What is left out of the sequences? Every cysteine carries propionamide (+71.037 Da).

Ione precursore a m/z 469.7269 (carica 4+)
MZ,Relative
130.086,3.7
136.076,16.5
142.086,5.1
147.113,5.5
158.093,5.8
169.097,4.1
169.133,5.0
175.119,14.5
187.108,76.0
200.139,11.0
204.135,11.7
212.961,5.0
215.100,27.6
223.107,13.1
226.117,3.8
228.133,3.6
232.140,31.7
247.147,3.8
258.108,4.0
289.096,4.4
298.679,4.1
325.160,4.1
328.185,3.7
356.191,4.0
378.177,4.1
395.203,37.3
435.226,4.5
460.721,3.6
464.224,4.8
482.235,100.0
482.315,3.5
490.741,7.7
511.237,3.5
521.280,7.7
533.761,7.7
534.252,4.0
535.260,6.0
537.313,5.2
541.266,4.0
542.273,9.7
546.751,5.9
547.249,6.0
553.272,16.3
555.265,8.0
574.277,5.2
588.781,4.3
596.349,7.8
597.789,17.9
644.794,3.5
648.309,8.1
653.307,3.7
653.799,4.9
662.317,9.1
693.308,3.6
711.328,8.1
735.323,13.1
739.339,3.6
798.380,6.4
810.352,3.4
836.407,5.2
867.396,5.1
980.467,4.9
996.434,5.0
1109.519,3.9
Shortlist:
1. DVIDKQHTEQEASYGR (high, 99%)
Chemical formula: C78H122N24O30; Precursor mass error: +1.4 ppm; Intensity explained: 61%; Backbone bonds with an ion: 9 of 15; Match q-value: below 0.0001; Protein: Unconventional myosin-Id (MYO1D, Q17R14); Residues: 325-340; Taxon: Bos taurus; Precursor neutral mass: 1874.878 Da; Stretches of unproven order: D1-V2, D4-E9
Assigned peaks: 482.235 y4 | 187.108 a2 | 395.203 y3 | 232.140 y2 | 215.100 b2 | 597.789 b10 2+ | 136.076 imm(Y) | 553.272 y5 | 175.119 y1 | 662.317 b11 2+ | 533.761 b9 2+ | 535.260 y5-H2O | 158.093 y1-NH3 | 653.799 b11-NH3 2+ | 464.224 y4-H2O | 588.781 b10-H2O 2+ | 378.177 y3-NH3 | 258.108 internal EQ | 328.185 b3

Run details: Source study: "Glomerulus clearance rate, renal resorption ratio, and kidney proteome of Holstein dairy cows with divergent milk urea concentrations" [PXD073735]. The sample derives from Bos taurus. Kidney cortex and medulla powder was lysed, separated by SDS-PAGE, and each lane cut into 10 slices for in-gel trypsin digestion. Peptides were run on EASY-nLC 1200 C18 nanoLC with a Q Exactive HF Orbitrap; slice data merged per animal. Conditions of this sample: strain: German Holstein; material: kidney cortex and medulla; medium: total mixed ration, 15% crude protein. Cleavage enzyme: trypsin. Acquisition was done on Q Exactive HF.